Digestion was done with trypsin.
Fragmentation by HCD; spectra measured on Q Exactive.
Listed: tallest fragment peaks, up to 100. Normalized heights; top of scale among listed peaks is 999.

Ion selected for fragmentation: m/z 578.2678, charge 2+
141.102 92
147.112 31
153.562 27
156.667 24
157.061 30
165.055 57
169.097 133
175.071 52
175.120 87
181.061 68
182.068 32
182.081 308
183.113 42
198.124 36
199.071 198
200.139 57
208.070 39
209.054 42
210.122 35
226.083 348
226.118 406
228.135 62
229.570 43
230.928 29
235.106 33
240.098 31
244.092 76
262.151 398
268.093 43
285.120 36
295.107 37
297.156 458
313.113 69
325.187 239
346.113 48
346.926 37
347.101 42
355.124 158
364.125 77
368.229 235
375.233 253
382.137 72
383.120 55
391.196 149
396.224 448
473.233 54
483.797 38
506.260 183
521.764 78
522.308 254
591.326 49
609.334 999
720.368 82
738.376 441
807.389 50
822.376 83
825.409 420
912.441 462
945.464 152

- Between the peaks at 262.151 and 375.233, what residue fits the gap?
  With a residue mass of 113.084, leucine or isoleucine (L/I) matches the gap of 113.082.

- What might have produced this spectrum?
  ENSSESFISR (prob. 99%)

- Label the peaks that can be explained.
  157.061 -> int SS-18, 175.071 -> int SS, 175.120 -> y1, 226.083 -> b2-18, 235.106 -> int SF, 244.092 -> b2, 262.151 -> y2, 313.113 -> b3-18, 375.233 -> y3, 522.308 -> y4, 591.326 -> y5-18, 609.334 -> y5, 720.368 -> y6-18, 738.376 -> y6, 825.409 -> y7, 912.441 -> y8

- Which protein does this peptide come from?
  Ankyrin repeat and FYVE domain containing 1 (Ankfy1, A0A8I5Y6Q8), residues 54 to 63.

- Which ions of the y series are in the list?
  y1, y2, y3, y4, y5, y6, y7 and y8.